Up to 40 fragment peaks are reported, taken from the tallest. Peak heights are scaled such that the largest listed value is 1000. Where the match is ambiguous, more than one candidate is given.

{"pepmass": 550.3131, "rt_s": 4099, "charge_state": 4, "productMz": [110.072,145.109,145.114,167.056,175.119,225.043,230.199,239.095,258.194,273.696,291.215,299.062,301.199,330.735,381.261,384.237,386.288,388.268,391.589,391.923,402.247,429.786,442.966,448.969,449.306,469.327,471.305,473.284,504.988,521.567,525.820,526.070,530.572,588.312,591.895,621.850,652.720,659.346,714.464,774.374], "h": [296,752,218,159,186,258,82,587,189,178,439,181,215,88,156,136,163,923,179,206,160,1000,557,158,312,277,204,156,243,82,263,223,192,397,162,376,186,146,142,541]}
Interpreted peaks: 291.215 y1 +K(itraq4), 388.268 y2 +P, 330.735 y3++ +K(itraq4), 381.261 y4++ +T, 429.786 y5++ +P, 258.194 b1 +(itraq4)-I, 473.284 b3 +SQ, 588.312 b4 +D, 659.346 b5 +A, 774.374 b6 +D, 471.305 y6-H3PO4++, 621.850 b9-H3PO4++, 230.199 a1, 525.820 p-H3PO4++++, 386.288 int. LK(itraq4), 145.109 intact tag, 526.070 p-H3PO4++++ M+1
Matches:
1. (itraq4)-ISQDADLK(itraq4)T(ph)PTK(itraq4)PK(itraq4): 99%
Mods: an iTRAQ 4-plex tag on the N-terminus, an iTRAQ 4-plex tag on K8, phosphorylation on T9, an iTRAQ 4-plex tag on K12 and an iTRAQ 4-plex tag on K14
Error: +1.2 ppm
Bond coverage: 10 of 13
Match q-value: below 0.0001
Source protein: Ankycorbin (Rai14, Q9EP71)
Position in protein: 241-254
Neutral mass: 2197.223 Da
Stretches of unproven order: S2-Q3, L7-T9

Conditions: The sample originates from Mus musculus. Conditions of this sample: material: primary astrocytes; extract: singly phosphorylated peptides; fraction: 2. Proteolysis: trypsin. Run on Q Exactive.